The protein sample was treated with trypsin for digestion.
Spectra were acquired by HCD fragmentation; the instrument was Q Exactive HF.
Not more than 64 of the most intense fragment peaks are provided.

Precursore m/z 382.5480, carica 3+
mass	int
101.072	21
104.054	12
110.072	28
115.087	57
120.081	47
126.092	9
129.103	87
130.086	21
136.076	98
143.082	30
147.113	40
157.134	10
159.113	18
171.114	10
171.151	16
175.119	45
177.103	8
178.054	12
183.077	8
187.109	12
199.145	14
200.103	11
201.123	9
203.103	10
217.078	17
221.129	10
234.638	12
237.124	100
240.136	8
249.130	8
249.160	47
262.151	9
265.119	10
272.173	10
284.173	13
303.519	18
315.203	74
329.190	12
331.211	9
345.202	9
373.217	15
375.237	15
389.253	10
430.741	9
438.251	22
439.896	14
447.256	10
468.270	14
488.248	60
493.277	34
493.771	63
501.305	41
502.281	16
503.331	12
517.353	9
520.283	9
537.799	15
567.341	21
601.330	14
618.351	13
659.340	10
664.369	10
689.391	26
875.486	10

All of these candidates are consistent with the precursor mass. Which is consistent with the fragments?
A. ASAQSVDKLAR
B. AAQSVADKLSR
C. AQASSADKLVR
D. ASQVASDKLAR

B, AAQSVADKLSR.

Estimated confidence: 99%
Peak identities: imm. Q 101.072; a2 115.087; b2 143.082; y1 175.119; y2 262.151; y6^2 345.202; y3 375.237; y8^2 438.251; y9-H2O^2 493.277; y9-NH3^2 493.771; y9^2 502.281; y4 503.331; y10^2 537.799; y5-NH3 601.330; y5 618.351; y6 689.391; y8 875.486